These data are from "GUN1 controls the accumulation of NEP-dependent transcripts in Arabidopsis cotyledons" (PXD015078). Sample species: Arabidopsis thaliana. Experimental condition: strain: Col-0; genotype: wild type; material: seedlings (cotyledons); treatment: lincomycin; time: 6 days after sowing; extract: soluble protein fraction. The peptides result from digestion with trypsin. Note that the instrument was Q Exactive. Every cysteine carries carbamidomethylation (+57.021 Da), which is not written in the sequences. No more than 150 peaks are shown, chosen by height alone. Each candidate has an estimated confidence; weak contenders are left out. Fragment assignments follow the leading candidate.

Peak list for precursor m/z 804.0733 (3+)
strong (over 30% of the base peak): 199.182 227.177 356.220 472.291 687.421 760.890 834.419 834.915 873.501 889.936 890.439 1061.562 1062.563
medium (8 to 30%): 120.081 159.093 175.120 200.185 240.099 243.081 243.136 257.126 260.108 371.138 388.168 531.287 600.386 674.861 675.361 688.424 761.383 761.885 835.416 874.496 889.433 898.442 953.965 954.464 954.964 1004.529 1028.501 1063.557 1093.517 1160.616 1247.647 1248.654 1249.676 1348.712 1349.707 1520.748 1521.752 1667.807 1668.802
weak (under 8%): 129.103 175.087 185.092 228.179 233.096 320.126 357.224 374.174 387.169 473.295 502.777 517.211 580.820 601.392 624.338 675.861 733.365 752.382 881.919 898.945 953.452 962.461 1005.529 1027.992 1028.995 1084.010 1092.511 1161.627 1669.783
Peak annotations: y1 +R (175.12) | y4 +PTV (472.29) | y5 +K (600.39) | y6 +S (687.42) | y7 +W (873.50) | y8 +M (1004.53) | y8++ (502.78) | y9 +G (1061.56) | y9++ (531.29) | y10 +V (1160.62) | y10++ (580.82) | y11 +S (1247.65) | y11++ (624.34) | y12 +T (1348.71) | y12++ (674.86) | y14 +GD (1520.75) | y14++ (760.89) | y15 +F (1667.81) | y15++ (834.42) | y16++ +Q (898.44) | y17++ +Q (962.46) | y18++ +M (1027.99) | y19++ +E (1092.51) | b2 +LL (227.18) | b3 +E (356.22) | y3-H2O (357.22) | y14-NH3++ (752.38) | y16-H2O++ (889.43) | y16-NH3++ (889.94) | y17-H2O++ (953.45) | y17-NH3++ (953.97) | y19-NH3++ (1084.01) | a2 (199.18) | int. LE (243.14) | int. QQ (257.13) | int. MQ (260.11) | int. FGD (320.13) | int. LEM (374.17) | int. MQQ (388.17) | int. EMQQ (517.21) | imm(F) (120.08) | imm(W) (159.09) | a2 isotope (200.19) | b2 isotope (228.18) | y4 isotope (473.30) | y5 isotope (601.39) | y12++ isotope (675.36) | y12++ 2nd isotope (675.86) | y6 isotope (688.42) | y15++ isotope (834.92) | y15++ 2nd isotope (835.42) | y16-NH3++ isotope (890.44) | y16++ isotope (898.95) | y17-NH3++ isotope (954.46) | y17-NH3++ 2nd isotope (954.96) | y8 isotope (1005.53) | y18++ isotope (1028.50) | y18++ 2nd isotope (1029.00) | y9 isotope (1062.56) | y9 2nd isotope (1063.56) | y10 isotope (1161.63) | y11 isotope (1248.65) | y12 isotope (1349.71) | y14 isotope (1521.75) | y15 isotope (1668.80)
Call: LLEMQQFGDTSVGMWSKPTVR
Confidence: 99%
Matched intensity: 88%; Stretches of unproven order: G8-D9, P18-V20